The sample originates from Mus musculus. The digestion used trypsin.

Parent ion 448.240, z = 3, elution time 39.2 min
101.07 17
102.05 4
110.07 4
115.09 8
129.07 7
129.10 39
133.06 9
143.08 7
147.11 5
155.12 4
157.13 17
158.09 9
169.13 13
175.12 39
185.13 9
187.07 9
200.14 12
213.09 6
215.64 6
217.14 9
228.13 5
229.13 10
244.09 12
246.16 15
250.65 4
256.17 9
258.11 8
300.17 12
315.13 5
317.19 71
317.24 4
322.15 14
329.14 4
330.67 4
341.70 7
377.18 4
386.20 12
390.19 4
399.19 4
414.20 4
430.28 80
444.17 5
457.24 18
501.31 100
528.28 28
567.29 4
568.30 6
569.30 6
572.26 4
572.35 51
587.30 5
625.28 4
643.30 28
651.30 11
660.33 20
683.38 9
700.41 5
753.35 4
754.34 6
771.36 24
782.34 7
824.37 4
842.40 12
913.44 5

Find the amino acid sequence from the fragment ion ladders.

The 3+ precursor at m/z 448.240 corresponds to a neutral mass of 1341.698 Da.

The y ions, taken from the C-terminus, build up from water plus a proton (19.018):
y1 175.12: +156.10 = R
y2 246.16: +71.04 = A
y3 317.19: +71.03 = A
y4 430.28: +113.09 = L/I
y5 501.31: +71.03 = A
y6 572.35: +71.04 = A
y7 700.41: +128.06 = Q
Difference between MH+ and the last y ion: 642.30 = unidentified residues

b series read N-terminus first; origin at a proton (1.007):
b2 200.14: +199.13 = a gap that could be A + K
b? 386.20: +186.06 = a gap that could be W, or A + D, or E + G
b? 457.24: +71.04 = A
b? 528.28: +71.04 = A
b? 643.30: +115.02 = D
b? 771.36: +128.06 = Q
b? 842.40: +71.04 = A
b? 913.44: +71.04 = A

That gives [199.13 Da][186.06 Da]AADQAALAAR; these steps do not settle the rest. Each L may be isoleucine.

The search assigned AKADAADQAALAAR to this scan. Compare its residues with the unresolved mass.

199.13: AK, 199.132 by calculation
186.06: AD, 186.064 by calculation
The peptide's calculated mass is 1341.700 Da.

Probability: 98%
Assignments:
* 175.12 = y1
* 246.16 = y2
* 317.19 = y3
* 430.28 = y4
* 215.64 = y4++
* 501.31 = y5
* 572.35 = y6
* 700.41 = y7
* 200.14 = b2
* 386.20 = b4
* 457.24 = b5
* 528.28 = b6
* 643.30 = b7
* 322.15 = b7++
* 771.36 = b8
* 842.40 = b9
* 913.44 = b10
* 158.09 = y1-NH3
* 229.13 = y2-NH3
* 300.17 = y3-NH3
* 683.38 = y7-NH3
* 753.35 = b8-H2O
* 754.34 = b8-NH3
* 377.18 = b8-H2O++
* 115.09 = internal AA-CO
* 143.08 = internal AA
* 157.13 = internal AL-CO
* 185.13 = internal AL
* 187.07 = internal AD
* 244.09 = internal DQ
* 256.17 = internal AAL
* 258.11 = internal ADA
* 315.13 = internal ADQ
* 329.14 = internal ADAA
* 101.07 = imm Q